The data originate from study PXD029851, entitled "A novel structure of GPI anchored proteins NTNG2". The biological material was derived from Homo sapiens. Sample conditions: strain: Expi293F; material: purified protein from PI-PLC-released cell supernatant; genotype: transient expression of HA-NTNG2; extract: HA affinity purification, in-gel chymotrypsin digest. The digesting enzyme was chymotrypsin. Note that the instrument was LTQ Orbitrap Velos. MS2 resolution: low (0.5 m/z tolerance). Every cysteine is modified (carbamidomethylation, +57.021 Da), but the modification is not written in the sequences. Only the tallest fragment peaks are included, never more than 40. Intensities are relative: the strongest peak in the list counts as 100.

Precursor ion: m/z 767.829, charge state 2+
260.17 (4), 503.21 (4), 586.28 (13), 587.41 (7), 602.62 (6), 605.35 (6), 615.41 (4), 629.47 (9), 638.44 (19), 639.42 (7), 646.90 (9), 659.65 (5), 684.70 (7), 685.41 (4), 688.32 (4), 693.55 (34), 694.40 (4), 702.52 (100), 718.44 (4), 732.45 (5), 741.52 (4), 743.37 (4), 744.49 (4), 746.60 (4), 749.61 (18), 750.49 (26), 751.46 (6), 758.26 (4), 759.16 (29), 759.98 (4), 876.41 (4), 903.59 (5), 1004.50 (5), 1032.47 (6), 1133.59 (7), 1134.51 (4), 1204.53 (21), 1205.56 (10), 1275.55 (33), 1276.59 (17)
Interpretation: GSDNEEEDKEAAQL
Posterior probability: 0.99
Next best: -
Molecular formula: C60H95N17O30
Monoisotopic mass: 1533.6431 Da
Share of listed intensity explained: 65%
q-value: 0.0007
Source protein: Elongation factor 1-delta (EEF1D, P29692)
Position in protein: 161-174
Residues whose order the peaks leave open: G1-E5, E7-D8, A12-Q13
Marked peaks:
| m/z | ion |
|---|---|
| 702.52 | b13++ |
| 693.55 | b13-H2O++ |
| 1275.55 | y11 or b12 |
| 759.16 | precursor-H2O++ |
| 1204.53 | b11 |
| 638.44 | y11++ or b12++ |
| 1205.56 | b11 isotope |
| 629.47 | y11-H2O++ or b12-H2O++ |
| 1133.59 | b10 |
| 1032.47 | y9 |
| 903.59 | y8 |
| 1004.50 | b9 |
| 659.65 | y6 |
| 744.49 | b7-NH3 |
| 876.41 | b8 |
| 503.21 | b5 |
| 1134.51 | b10 isotope |
| 743.37 | b7-H2O |
| 615.41 | b6-NH3 |